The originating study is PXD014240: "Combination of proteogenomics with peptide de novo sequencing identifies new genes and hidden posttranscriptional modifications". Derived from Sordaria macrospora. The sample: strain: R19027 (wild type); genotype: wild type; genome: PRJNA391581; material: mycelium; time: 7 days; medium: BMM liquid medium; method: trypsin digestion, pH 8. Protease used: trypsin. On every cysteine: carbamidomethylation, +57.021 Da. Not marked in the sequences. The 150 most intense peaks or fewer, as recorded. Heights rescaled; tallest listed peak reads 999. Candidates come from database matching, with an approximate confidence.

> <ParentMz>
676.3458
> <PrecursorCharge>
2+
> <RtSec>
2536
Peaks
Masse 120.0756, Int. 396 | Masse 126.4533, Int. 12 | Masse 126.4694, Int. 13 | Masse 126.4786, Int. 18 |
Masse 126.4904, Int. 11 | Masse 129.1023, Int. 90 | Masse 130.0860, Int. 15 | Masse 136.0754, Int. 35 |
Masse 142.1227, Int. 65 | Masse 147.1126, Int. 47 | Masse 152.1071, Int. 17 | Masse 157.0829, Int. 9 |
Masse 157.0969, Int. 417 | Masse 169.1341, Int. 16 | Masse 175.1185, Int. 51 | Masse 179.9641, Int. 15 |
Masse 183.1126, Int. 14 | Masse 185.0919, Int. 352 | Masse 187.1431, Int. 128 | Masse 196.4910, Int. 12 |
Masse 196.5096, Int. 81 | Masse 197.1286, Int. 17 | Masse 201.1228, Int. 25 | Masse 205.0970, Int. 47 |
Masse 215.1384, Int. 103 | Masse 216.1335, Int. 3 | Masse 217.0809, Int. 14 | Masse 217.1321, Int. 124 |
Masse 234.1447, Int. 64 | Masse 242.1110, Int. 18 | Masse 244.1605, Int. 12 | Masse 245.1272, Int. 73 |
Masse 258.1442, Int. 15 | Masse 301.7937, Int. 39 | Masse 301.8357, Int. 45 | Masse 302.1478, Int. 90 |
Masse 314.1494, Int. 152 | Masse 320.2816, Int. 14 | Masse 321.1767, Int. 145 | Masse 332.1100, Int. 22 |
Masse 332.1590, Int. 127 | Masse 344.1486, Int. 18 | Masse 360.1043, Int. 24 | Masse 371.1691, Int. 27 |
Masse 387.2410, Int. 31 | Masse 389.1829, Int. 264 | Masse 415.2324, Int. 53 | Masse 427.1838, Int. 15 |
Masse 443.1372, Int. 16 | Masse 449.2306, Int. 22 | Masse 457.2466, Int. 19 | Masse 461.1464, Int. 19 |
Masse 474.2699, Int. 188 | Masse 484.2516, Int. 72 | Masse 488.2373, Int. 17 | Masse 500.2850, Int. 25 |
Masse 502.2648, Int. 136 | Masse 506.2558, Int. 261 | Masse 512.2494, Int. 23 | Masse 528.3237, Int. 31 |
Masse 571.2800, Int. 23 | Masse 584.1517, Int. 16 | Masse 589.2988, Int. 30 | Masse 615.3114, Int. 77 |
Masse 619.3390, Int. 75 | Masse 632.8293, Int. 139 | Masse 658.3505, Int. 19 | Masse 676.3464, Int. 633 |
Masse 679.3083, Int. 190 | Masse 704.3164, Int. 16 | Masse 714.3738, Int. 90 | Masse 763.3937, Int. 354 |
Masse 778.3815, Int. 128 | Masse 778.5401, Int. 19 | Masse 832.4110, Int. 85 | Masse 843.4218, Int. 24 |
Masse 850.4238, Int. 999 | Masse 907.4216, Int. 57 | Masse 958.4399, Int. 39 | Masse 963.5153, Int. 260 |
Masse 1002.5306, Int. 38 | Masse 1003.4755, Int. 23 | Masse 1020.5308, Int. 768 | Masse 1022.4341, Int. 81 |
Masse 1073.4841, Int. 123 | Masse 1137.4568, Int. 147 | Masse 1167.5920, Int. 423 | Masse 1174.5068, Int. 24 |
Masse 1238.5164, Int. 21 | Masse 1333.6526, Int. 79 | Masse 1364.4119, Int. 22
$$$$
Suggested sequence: SPFGLSSGLGQSSK, probability 99%
Elemental formula: C58H94N16O21
Calculated mass: 1350.6779 Da
Precursor mass error: -0.7 ppm
Intensity explained: 71%
Protein match: Uncharacterized protein (SMACR_05371, A0A8S8ZJC0)
Location: 44-57
Species: Sordaria macrospora
Neutral mass: 1350.677 Da
Stretches of unproven order: S7-G8
Assigned peaks:
129.1023	y1-H2O
130.0860	y1-NH3
147.1126	y1
157.0969	a2
183.1126	internal LS-H2O
185.0919	b2
201.1228	internal LS
205.0970	internal FG
216.1335	y2-H2O
217.1321	internal PF-CO
234.1447	y2
245.1272	internal PF
258.1442	internal GLS
302.1478	internal PFG
314.1494	b3-H2O
321.1767	y3
332.1590	b3
371.1691	b4-H2O
389.1829	b4
415.2324	internal PFGL
449.2306	y4
474.2699	a5
484.2516	b5-H2O
502.2648	b5
506.2558	y5
589.2988	b6
619.3390	y6
632.8293	y13++
658.3505	y7-H2O
676.3464	parent++
763.3937	y8
832.4110	y9-H2O
850.4238	y9
963.5153	y10
1020.5308	y11
1167.5920	y12